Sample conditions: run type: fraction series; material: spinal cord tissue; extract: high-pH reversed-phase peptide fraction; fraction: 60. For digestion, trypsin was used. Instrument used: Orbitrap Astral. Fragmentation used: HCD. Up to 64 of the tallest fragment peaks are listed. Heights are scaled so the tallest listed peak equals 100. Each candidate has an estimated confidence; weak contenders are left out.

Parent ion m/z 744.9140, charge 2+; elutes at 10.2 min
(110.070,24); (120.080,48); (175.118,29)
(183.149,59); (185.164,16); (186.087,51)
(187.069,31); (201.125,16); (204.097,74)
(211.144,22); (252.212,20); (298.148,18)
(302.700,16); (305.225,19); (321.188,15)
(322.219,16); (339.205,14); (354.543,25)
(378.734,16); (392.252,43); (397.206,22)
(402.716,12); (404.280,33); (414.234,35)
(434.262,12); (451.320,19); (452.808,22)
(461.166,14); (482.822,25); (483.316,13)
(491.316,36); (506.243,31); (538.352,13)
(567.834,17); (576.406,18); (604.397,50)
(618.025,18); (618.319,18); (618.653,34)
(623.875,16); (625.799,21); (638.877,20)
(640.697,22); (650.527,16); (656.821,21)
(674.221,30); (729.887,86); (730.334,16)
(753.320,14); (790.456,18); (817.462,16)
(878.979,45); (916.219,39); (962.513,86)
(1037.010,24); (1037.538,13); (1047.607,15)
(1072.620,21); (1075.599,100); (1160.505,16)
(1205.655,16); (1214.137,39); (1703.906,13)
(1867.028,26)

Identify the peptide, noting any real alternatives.
(+304.21)-SVLEGGDIPLQG
Estimated probability: 99%
Lower-ranked matches: none

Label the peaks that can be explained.
186.087 y_2-H2O+, 187.069 y_2-NH3+, 204.097 y_2+, 339.205 int(PLQ), 392.252 b_1+, 397.206 y_4-NH3+, 414.234 y_4+, 491.316 b_2+, 576.406 a_3+, 604.397 b_3+, 790.456 b_5+, 962.513 b_7+, 1047.607 a_8+, 1075.599 b_8+

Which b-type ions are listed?
b1, b2, b3, b5, b7 and b8.

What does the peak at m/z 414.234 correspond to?
m/z 414.234 is labelled y_4+, which refers to the last 4 residues (PLQG), charge 1+.